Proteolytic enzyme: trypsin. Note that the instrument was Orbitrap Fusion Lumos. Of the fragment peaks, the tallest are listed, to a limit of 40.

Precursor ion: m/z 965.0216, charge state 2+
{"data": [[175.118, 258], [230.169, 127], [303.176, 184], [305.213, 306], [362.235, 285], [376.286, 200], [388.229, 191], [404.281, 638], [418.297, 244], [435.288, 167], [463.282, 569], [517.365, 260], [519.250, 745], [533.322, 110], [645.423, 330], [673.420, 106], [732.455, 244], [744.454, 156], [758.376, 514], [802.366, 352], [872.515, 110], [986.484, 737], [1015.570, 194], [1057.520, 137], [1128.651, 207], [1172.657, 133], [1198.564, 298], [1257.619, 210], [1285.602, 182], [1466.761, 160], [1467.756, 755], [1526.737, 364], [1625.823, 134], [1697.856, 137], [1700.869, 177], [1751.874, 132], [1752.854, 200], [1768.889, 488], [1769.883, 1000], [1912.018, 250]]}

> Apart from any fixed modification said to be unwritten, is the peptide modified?
Yes, the peptide carries a TMTpro tag on the N-terminus.

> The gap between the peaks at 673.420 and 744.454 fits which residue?
The spacing of 71.034 matches alanine (A), whose residue mass is 71.037.

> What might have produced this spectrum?
[TMTpro]-GTPLAQAVEGPSENVR
Conf.: 0.99

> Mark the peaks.
y1 (175.118), whole tag (305.213), b1 (362.235), y3 (388.229), a2 (435.288), b2 (463.282), a4 (645.423), b4 (673.420), b5 (744.454), y7 (758.376), b6 (872.515), y9 (986.484), y10 (1057.520), y14 (1466.761)

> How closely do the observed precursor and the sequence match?
The calculated value is m/z 965.0217, and the resulting error is -0.1 ppm.

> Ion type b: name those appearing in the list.
b1, b2, b4, b5 and b6.